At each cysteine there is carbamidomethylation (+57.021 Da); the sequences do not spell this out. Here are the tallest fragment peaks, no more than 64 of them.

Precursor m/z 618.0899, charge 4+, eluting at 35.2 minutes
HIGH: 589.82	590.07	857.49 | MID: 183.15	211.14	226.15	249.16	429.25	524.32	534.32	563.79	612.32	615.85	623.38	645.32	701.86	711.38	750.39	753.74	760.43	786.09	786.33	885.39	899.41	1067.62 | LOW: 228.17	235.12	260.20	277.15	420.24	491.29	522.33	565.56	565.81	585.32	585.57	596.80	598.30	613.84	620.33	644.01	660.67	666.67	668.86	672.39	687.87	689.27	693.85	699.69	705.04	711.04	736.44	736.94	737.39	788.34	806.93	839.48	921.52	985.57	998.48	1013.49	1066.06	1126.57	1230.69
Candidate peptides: {"IPKEDNSDVKIYPLPHTYVIK": 0.99}
Modified residues: none
Formula: C115H181N27O33
Calculated mass: 2468.3315 Da
Matched intensity: 80%
Bond coverage: 14 of 20
From protein: Succinate dehydrogenase [ubiquinone] iron-sulfur subunit, mitochondrial (CTHT_0054850, G0SBU7)
Protein positions: 133-153
Taxon: Chaetomium thermophilum
Assigned peaks:
  260.20 y2
  522.33 y4
  623.38 y5
  760.43 y6
  857.49 y7
  429.25 y7++
  1067.62 y9
  534.32 y9++
  1230.69 y10
  615.85 y10++
  672.39 y11++
  736.44 y12++
  491.29 y12+++
  524.32 y13+++
  1066.06 y18++
  711.04 y18+++
  753.74 y19+++
  565.56 y19++++
  786.09 y20+++
  589.82 y20++++
  211.14 b2
  899.41 b8
  998.48 b9
  1126.57 b10
  563.79 b10++
  620.33 b11++
  701.86 b12++
  750.39 b13++
  806.93 b14++
  737.39 b19+++
  839.48 y7-H2O
  420.24 y7-H2O++
  183.15 a2
  613.84 p-NH3++++
  226.15 int PK
  228.17 int VK
  235.12 int PH
  249.16 int IY-CO
  277.15 int IY
  598.30 int PHTYV
  711.38 int PHTYVI
  565.81 y19++++ isotope
  590.07 y20++++ isotope
  736.94 y12++ isotope

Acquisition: Source organism: Thermochaetoides thermophila. Experimental condition: material: purified mitochondrial complex I. Cleaved with trypsin. Spectra were acquired by HCD fragmentation; the instrument was Orbitrap Fusion Lumos.